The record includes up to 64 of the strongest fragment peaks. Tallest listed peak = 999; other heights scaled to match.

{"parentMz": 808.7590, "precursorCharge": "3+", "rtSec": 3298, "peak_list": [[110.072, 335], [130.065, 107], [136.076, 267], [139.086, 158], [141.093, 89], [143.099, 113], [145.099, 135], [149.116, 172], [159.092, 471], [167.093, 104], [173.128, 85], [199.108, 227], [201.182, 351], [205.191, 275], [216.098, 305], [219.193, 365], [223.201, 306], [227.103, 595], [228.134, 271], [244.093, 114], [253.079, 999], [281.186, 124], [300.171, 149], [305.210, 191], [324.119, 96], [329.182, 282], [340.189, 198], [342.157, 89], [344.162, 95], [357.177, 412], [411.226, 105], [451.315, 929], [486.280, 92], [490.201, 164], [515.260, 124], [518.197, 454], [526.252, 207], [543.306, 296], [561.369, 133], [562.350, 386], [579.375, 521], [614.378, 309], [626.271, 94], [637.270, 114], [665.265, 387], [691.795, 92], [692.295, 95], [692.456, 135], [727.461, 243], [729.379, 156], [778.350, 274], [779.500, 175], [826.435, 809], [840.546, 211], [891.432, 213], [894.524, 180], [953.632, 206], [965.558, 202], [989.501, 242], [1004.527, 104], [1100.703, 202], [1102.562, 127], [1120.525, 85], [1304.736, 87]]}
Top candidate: LNEITDTFWPEIADSIQK(itraq8)
Confidence: confident
Next best: none in contention
Chemical formula: C103[13C]7H170N25[15N]O35; Calculated mass: 2423.2527 Da; Error: +1.0 ppm; Intensity explained: 32%; Cleavages seen: 9 of 17; Neutral mass: 2423.255 Da; Residues whose order the peaks leave open: L1-N2, I4-W9, P10-I12
Identified fragments:
  159.092 Imm-W
  228.134 b2
  305.210 whole tag
  329.182 a3
  340.189 internal PEI
  357.177 b3
  411.226 internal PEIA
  451.315 y1
  526.252 internal PEIAD
  561.369 y2-H2O
  562.350 y2-NH3
  579.375 y2
  692.456 y3
  779.500 y4
  894.524 y5
  965.558 y6
  1120.525 b9
  1304.736 y9

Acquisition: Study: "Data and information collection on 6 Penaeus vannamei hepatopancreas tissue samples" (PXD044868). Sample organism: Penaeus vannamei. Recorded for this sample: material: hepatopancreas; treatment: white spot syndrome virus infection; time: 12 h post infection. Proteins were subjected to digestion with trypsin. Analysis was carried out on Q Exactive HF.